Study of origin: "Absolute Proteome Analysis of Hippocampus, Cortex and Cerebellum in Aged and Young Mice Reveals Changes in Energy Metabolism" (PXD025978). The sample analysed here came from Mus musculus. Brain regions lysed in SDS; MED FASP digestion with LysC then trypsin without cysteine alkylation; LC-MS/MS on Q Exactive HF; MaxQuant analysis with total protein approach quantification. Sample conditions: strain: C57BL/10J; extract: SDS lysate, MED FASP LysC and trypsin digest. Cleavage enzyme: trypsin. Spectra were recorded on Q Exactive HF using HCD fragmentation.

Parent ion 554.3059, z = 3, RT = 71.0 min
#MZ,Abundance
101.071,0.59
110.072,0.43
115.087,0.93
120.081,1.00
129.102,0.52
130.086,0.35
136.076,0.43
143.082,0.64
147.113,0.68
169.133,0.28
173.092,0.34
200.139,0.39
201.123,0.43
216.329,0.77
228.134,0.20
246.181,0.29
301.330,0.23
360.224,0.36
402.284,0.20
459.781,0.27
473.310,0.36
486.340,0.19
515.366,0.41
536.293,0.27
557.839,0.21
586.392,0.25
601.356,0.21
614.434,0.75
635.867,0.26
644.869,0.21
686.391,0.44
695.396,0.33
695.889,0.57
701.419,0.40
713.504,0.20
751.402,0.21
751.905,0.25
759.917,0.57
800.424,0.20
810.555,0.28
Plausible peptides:
- AAQLREYQDLLNVK - near certain, 99%
Molecular formula: C73H121N21O23; Error: +0.9 ppm; Explained intensity: 47%; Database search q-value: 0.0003; Measured neutral mass: 1659.896 Da; Residues the ladder does not order: L4-Q8
Fragment assignments: 115.09 (a(2)); 147.11 (y(1)); 143.08 (b(2)); 101.07 (imm Q); 695.89 (y(11)²⁺); 759.92 (y(12)²⁺); 129.10 (y(1)-H2O); 136.08 (imm Y); 701.42 (y(6)); 473.31 (y(4)); 360.22 (y(3)); 130.09 (y(1)-NH3); 246.18 (y(2)); 586.39 (y(5)); 751.91 (y(12)-NH3²⁺ isotope); 751.40 (y(12)-NH3²⁺)